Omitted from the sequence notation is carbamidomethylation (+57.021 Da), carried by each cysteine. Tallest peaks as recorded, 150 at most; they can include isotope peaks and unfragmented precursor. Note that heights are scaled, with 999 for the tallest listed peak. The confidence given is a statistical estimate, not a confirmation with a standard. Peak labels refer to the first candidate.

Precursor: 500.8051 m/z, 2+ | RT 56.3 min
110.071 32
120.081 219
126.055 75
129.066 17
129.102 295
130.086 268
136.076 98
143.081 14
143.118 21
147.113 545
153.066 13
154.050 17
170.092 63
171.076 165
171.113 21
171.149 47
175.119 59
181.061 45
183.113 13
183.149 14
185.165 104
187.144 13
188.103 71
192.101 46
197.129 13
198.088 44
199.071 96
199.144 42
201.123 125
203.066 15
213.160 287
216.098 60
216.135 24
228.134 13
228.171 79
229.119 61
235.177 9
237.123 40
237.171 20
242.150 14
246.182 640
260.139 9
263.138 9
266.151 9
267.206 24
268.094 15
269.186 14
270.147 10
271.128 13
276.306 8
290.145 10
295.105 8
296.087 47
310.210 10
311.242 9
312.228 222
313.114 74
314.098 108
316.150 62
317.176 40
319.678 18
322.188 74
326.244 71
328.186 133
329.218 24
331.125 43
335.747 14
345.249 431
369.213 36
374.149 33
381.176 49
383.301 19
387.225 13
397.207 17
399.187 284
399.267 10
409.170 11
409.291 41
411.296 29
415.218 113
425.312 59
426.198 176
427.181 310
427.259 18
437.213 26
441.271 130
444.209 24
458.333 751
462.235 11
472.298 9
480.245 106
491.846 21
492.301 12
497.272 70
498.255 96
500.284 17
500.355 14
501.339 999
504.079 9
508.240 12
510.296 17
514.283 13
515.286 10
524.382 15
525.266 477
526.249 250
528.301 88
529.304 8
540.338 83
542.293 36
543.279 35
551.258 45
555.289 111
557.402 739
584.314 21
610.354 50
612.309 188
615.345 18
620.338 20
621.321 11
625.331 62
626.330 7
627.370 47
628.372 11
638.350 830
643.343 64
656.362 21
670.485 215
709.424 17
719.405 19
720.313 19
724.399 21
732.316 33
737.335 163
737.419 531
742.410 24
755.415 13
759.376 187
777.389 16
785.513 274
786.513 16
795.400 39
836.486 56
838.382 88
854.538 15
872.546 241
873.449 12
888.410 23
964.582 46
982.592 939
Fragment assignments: 147.113 -> y(1) +K; 246.182 -> y(2) +V; 345.249 -> y(3) +V; 458.333 -> y(4) +I; 557.402 -> y(5) +V; 670.485 -> y(6) +L; 335.747 -> y(6)^2; 785.513 -> y(7) +D; 872.546 -> y(8) +S; 216.098 -> b(2) +QS; 331.125 -> b(3) +D; 444.209 -> b(4) +L; 543.279 -> b(5) +V; 656.362 -> b(6) +I; 129.102 -> y(1)-H2O; 130.086 -> y(1)-NH3; 228.171 -> y(2)-H2O; 854.538 -> y(8)-H2O; 198.088 -> b(2)-H2O; 199.071 -> b(2)-NH3; 313.114 -> b(3)-H2O; 314.098 -> b(3)-NH3; 426.198 -> b(4)-H2O; 427.181 -> b(4)-NH3; 525.266 -> b(5)-H2O; 526.249 -> b(5)-NH3; 638.350 -> b(6)-H2O; 737.419 -> b(7)-H2O; 836.486 -> b(8)-H2O; 188.103 -> a(2); 515.286 -> a(5); 171.149 -> int VV-CO; 185.165 -> int LV-CO; 199.144 -> int VV; 201.123 -> int DL-CO; 203.066 -> int SD; 213.160 -> int LV; 229.119 -> int DL; 312.228 -> int VIV; 316.150 -> int SDL; 326.244 -> int LVI; 328.186 -> int DLV; 411.296 -> int VIVV; 415.218 -> int SDLV; 425.312 -> int LVIV; 441.271 -> int DLVI; 786.513 -> y(7)+i
Putative peptide: QSDLVIVVK
Est. probability: 99%
Bonds covered: 8 of 8 | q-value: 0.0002 | Precursor neutral mass: 999.596 Da | Cleavage: one end was not made by the enzyme | Order not fixed by the main ion series: none

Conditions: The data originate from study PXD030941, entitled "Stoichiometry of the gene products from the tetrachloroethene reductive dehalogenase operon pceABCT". The peptides come from proteins digested with trypsin. For these measurements the instrument was Orbitrap Exploris 480.